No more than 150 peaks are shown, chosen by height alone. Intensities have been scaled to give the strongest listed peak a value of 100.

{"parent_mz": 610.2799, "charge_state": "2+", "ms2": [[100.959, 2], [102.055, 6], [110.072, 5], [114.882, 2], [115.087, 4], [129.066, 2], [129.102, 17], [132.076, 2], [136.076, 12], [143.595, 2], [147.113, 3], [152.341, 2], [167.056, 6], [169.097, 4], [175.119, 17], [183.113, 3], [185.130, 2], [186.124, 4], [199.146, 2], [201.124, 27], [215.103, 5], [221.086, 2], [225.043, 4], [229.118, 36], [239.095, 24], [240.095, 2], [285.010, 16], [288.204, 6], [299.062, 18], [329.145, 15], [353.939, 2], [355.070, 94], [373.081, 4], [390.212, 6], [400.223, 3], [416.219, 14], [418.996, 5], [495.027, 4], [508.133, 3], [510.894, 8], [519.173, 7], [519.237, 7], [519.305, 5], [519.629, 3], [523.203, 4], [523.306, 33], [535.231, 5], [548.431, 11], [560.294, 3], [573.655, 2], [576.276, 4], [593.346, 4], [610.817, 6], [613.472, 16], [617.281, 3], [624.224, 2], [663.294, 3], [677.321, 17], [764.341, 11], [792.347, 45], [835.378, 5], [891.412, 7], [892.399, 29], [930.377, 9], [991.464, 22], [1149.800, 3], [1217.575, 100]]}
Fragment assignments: 792.347 y7+, 175.119 y1+, 677.321 y6+, 329.145 b3+, 891.412 y8+, 390.212 y3+, 215.103 b2+, 576.276 y5+
Possible identities: {"VDNVDTADNTR": "firm"}
Elemental formula: C47H78N16O22
Precursor mass error: -2.0 ppm
Matched intensity: 15%
From protein: NTF2 domain-containing protein (Tb10.70.5500, Q38C20)
Protein positions: 352-362
Protein's organism: Trypanosoma brucei
Precursor neutral mass: 1218.545 Da

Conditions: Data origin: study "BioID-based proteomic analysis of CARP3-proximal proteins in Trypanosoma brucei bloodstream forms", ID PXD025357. The sample material stems from Trypanosoma brucei. Recorded for this sample: material: cells; time: bloodstream form. The protein sample was treated with trypsin for digestion. Note that the instrument was Q Exactive. Peaks come from MaxQuant's processed lists, in which most multiply charged fragments are given as 1+.